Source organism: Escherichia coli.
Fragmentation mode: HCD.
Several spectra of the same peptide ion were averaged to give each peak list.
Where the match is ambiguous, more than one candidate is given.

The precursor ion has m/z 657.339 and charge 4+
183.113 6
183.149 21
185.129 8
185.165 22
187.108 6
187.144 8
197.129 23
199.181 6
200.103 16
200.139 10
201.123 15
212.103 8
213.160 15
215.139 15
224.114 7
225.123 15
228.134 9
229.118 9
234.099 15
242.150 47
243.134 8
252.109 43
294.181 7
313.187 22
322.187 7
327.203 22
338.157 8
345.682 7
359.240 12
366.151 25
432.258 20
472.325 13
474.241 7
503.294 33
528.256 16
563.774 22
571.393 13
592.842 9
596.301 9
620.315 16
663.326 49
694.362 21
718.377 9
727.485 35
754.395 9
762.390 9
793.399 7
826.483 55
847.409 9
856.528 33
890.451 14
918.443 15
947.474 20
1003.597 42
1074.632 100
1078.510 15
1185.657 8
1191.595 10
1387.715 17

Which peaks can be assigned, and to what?
294.181 is y2 +FK | 793.399 is y6 | 890.451 is y7 +P | 947.474 is y8 +G | 474.241 is y8²⁺ | 1078.510 is y9 +M | 1191.595 is y10 +L | 596.301 is y10²⁺ | 1387.715 is y12 +PV | 694.362 is y12²⁺ | 754.395 is y21³⁺ | 252.109 is b3 +GGH | 366.151 is b4 +N | 847.409 is b9 | 918.443 is b10 +A | 528.256 is b11²⁺ +H | 563.774 is b12²⁺ +A | 620.315 is b13²⁺ +I | 718.377 is b15²⁺ +PV | 234.099 is b3-H2O | 224.114 is a3 | 338.157 is a4 | 322.187 is int(HAI)

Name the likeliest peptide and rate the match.
GGHNPLEAAAHAIPVLMGPHTFNFK
Posterior probability: 99%
Other contenders: none found

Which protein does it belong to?
3-deoxy-D-manno-octulosonic acid transferase (waaA, P0AC75), residues 332 to 356.

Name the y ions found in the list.
y2, y6, y7, y8, y9, y10, y12 and y21.